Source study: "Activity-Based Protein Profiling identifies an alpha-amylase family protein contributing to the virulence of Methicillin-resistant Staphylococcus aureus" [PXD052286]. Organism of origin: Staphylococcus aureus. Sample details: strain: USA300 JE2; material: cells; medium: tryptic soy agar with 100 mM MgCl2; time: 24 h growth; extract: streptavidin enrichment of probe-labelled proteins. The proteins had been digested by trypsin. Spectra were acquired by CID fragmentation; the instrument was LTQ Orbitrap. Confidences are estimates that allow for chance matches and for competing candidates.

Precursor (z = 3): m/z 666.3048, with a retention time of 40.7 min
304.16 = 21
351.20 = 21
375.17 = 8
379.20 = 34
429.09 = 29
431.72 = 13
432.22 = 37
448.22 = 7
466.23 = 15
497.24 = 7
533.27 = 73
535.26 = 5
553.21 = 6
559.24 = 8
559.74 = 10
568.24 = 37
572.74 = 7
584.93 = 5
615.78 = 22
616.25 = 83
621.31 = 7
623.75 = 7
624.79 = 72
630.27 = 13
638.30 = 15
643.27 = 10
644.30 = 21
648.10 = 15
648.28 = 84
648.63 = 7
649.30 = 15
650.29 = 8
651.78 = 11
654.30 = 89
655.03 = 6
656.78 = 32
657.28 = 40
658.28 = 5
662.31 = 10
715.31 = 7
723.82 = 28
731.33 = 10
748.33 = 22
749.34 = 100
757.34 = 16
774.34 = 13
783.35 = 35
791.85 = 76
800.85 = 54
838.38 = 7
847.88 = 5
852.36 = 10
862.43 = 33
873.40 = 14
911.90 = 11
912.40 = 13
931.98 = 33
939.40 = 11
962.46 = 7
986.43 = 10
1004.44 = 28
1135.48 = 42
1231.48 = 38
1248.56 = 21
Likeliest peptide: EPGISPYEMMLSETQER
Certainty: 99%
Mods: none
Elemental formula: C84H133N21O31S2
Calculated monoisotopic mass: 1995.8918 Da
Protein: Phosphoribosylformylglycinamidine synthase subunit PurL (purL, P65900)
Protein positions: 305-321
Organism: Staphylococcus aureus
Peak annotations: 304.16 y2; 375.17 y6++; 379.20 b4-H2O; 431.72 y7++; 432.22 y3; 466.23 b5-H2O; 497.24 y8++; 533.27 y4; 644.30 y5-H2O; 662.31 y5; 731.33 y6-H2O; 748.33 y12-H2O++; 749.34 y6; 757.34 y12++; 791.85 y13-H2O++; 800.85 y13++; 862.43 y7; 873.40 b8; 986.43 b9-H2O; 1004.44 b9; 1135.48 b10; 1248.56 b11